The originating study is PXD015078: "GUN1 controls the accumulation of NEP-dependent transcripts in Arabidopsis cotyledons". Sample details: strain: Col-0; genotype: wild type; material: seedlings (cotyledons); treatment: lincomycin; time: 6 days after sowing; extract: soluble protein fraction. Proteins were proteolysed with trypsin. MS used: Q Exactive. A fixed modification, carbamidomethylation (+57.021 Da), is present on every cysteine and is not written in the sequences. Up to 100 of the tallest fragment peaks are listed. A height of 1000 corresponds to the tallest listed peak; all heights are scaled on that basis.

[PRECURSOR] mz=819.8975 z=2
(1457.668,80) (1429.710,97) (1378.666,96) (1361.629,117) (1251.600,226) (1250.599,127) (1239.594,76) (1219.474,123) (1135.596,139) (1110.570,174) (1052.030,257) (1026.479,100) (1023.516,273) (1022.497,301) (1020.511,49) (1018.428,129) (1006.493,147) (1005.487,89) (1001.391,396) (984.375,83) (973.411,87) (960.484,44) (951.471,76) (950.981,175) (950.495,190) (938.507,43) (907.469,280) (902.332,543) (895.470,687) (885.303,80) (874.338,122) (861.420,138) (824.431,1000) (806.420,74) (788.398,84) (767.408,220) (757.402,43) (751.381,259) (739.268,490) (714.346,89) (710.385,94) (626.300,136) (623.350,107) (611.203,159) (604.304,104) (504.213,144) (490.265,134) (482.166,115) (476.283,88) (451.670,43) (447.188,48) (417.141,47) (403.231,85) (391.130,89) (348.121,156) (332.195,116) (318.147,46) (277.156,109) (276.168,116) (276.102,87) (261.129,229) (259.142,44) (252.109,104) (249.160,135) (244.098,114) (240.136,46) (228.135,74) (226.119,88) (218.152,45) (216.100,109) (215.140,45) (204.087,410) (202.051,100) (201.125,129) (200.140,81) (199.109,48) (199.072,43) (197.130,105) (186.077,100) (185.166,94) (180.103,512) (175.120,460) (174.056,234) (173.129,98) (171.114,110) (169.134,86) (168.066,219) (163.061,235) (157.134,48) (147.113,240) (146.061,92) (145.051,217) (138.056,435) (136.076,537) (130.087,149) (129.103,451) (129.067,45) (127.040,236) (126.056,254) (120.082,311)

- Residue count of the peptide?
  The peptide is 15 residues long.

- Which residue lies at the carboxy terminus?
  K, lysine.

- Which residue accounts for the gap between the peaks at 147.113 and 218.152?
  The spacing comes out at 71.039. That corresponds to alanine (A), residue mass 71.037.

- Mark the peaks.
  147.113 y1 +K, 218.152 y2 +A, 332.195 y3 +N, 403.231 y4 +A, 490.265 y5 +S, 604.304 y6 +N, 751.381 y7 +F, 907.469 y9 +GV, 1022.497 y10 +D, 1135.596 y11 +I, 1250.599 y12 +D, 1378.666 y13 +Q, 261.129 b2 +IM[Oxidation], 504.213 b4 +QD, 129.103 y1-H2O, 130.087 y1-NH3, 200.140 y2-H2O, 201.125 y2-NH3, 1005.487 y10-NH3, 1361.629 y13-NH3, 197.130 b2-CH4SO, 120.082 Imm-F

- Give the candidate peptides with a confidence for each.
  IM[Oxidation]QDIDGVFNSANAK
Match confidence: 99%

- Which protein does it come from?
  Brefeldin A-inhibited guanine nucleotide-exchange protein 3 (BIG3, Q9LPC5), residues 250 to 264; it is shared, with other genes numbering 2.

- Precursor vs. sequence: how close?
  From the calculated m/z, 819.8932, an error of +5.2 ppm follows.

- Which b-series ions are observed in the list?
  b2 and b4.

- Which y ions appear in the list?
  y1, y2, y3, y4, y5, y6, y7, y9, y10, y11, y12 and y13.